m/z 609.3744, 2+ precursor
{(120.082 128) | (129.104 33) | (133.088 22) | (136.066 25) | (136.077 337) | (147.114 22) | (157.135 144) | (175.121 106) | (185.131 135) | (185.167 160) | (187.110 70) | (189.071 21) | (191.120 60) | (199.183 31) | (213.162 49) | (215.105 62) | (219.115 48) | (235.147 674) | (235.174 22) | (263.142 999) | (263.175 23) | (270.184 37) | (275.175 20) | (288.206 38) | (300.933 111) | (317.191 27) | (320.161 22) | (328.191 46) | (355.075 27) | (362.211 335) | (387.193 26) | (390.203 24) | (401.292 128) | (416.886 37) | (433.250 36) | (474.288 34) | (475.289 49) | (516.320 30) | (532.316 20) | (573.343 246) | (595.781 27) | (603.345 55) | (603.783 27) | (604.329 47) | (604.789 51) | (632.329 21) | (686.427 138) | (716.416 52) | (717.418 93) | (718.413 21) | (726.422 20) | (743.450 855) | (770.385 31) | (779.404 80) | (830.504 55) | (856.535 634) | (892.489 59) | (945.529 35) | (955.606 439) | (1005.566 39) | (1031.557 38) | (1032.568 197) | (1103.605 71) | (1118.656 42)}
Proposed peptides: {"VYVIGLGDILR": 0.99}
Molecular formula: C57H96N14O15
Intensity explained: 70%
Backbone bonds with an ion: 9 of 10
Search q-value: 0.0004
Species: Leuconostoc gelidum
Precursor neutral mass: 1216.734 Da
Specificity: one end was not made by the enzyme
Stretches of unproven order: V1-Y2
Fragment ions:
* 136.077 = Y immonium
* 175.121 = y1
* 185.167 = int(VI-CO)
* 213.162 = int(VI)
* 235.147 = a2
* 263.142 = b2
* 270.184 = int(VIG)
* 288.206 = y2
* 362.211 = b3
* 401.292 = y3
* 433.250 = int(YVIG)
* 516.320 = y4
* 532.316 = b5
* 573.343 = y5
* 686.427 = y6
* 726.422 = y7-NH3
* 743.450 = y7
* 856.535 = y8
* 955.606 = y9

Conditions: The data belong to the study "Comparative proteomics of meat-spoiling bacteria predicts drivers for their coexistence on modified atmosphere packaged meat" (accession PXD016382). Conditions of this sample: material: bacterial cells; medium: meat simulation medium; time: exponential growth phase. Enzyme: trypsin. Mass spectrometer Q Exactive HF-X, fragmentation HCD.